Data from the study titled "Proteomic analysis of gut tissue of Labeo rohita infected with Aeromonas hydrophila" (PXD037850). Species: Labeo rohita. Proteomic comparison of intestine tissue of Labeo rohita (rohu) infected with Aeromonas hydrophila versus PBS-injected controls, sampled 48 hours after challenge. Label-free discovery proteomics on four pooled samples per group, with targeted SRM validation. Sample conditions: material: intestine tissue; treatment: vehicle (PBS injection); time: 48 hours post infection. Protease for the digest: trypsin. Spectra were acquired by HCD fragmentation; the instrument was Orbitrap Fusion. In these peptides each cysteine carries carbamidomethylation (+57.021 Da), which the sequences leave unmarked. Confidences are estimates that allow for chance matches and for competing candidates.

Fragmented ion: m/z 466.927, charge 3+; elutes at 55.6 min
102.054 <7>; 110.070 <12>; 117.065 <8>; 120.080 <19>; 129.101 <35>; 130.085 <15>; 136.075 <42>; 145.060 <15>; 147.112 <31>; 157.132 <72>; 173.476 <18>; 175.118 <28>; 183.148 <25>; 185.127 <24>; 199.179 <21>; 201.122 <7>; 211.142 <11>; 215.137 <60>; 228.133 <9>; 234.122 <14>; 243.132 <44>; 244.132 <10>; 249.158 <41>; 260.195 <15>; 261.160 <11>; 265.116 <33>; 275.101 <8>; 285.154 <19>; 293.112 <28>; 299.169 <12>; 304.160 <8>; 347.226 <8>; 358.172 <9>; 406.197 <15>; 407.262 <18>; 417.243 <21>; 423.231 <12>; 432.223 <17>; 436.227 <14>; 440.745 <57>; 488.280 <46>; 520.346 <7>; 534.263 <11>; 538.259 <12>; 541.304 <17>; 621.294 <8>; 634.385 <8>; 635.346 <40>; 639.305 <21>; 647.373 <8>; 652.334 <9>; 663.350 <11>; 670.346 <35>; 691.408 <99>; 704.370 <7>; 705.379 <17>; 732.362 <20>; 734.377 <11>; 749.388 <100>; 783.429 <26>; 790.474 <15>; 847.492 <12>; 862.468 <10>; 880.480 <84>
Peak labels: y1 +K = 147.112, y2 +L = 260.195, y3 +S = 347.226, y5 +GH = 541.304, y6 +E = 670.346, y7 +L = 783.429, y8 +P = 880.480, y8(2+) = 440.745, b2 +IE = 243.132, b3 +Y = 406.197, y1-H2O = 129.101, y1-NH3 = 130.085, y6-H2O = 652.334, y8-H2O = 862.468, y9-H2O(2+) = 488.280, a2 = 215.137, internal-PLEGH = 534.263, internal-PLEGHS = 621.294, imm. E = 102.054, imm. H = 110.070, imm. Y = 136.075
Possible peptides:
#1 IEYIPLEGHSLK (confidence 0.99)
Modifications: none
Elemental formula: C65H103N15O19
Share of listed intensity explained: 39%
Cleavages seen: 9 of 11
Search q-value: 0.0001
Precursor neutral mass: 1397.759 Da
Stretches of unproven order: I1-E2, G8-H9